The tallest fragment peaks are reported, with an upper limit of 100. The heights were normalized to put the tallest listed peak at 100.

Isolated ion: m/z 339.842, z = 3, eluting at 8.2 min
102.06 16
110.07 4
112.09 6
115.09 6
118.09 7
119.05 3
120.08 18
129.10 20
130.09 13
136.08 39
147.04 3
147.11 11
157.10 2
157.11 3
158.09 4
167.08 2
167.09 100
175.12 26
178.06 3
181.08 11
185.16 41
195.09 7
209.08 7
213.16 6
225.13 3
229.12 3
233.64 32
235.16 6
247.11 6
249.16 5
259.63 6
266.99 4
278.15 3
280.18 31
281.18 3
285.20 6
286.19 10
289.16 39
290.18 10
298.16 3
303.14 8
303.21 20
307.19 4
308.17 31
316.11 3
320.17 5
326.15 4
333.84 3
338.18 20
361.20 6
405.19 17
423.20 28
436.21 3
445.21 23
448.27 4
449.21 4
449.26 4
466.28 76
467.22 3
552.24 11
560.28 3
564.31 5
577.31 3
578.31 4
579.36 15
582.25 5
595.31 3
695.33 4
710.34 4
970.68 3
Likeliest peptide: [+57.0215]-HIDEYRK (prob. 60%); H[+57.0215]IDEYRK (prob. 30%)
Localization is not certain.
Neutral mass: 1016.504 Da
Peak identities for the leading candidate: 102.06 is E immonium, 110.07 is H immonium, 112.09 is R-17 immonium, 129.10 is y1-18, 130.09 is y1-17, 136.08 is Y immonium, 147.11 is y1, 167.09 is a1, 195.09 is b1, 225.13 is y3-17^2, 229.12 is int(ID), 233.64 is y3^2, 280.18 is a2, 285.20 is y2-18, 286.19 is y2-17, 289.16 is y4-18^2, 298.16 is y4^2, 303.21 is y2, 308.17 is b2, 320.17 is int(YR), 333.84 is p-18^3, 405.19 is b3-18, 423.20 is b3, 436.21 is b6^2, 449.26 is y3-17, 466.28 is y3, 552.24 is b4, 577.31 is y4-18, 595.31 is y4, 710.34 is y5

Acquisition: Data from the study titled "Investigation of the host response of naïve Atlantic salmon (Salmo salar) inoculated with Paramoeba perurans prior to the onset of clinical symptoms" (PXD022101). The analysed material came from Salmo salar. Recorded for this sample: material: blood serum. The digesting enzyme was trypsin. Acquisition: HCD on Q Exactive.